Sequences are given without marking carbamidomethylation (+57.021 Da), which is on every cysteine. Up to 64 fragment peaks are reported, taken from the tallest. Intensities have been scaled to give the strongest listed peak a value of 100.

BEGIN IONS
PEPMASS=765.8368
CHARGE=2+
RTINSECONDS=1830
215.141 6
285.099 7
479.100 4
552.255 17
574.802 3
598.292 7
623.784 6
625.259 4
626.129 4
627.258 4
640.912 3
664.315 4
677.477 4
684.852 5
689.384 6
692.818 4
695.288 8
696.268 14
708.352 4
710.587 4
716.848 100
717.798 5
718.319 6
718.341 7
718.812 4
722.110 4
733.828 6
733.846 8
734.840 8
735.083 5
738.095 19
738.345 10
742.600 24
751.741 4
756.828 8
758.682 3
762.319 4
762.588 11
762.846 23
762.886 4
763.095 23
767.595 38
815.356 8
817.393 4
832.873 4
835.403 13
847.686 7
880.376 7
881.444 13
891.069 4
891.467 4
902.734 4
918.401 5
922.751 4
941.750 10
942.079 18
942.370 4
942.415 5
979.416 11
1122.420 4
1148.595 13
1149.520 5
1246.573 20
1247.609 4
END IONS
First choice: M[+15.9949]HPGLPSVPT[+79.9663]QDR (prob. 90%)
Mods: oxidation on M1 and phosphorylation on T10
Chemical formula: C61H100N19O23PS
Calculated monoisotopic mass: 1529.6698 Da
Source protein: Major facilitator superfamily domain-containing protein 4A (MFSD4A, Q8N468)
Position in protein: 490-502
Protein's organism: Homo sapiens
Observed mass: 1529.659 Da
Residues whose order the peaks leave open: M1-H2, G4-L5, P6-V8, P9-R13
Marked peaks:
285.099: b2
552.255: b5
574.802: y11-H3PO4++
598.292: y5-H3PO4
623.784: y11++
696.268: y5
716.848: p-H3PO4++
756.828: p-H2O++
817.393: b8-H2O
835.403: b8
881.444: y8-H3PO4
979.416: y8
1148.595: y11-H3PO4
1149.520: y10
1246.573: y11

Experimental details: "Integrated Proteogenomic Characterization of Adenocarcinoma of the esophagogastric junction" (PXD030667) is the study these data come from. Taxonomy: Homo sapiens. Proteins were subjected to digestion with trypsin. Instrument = autoflex.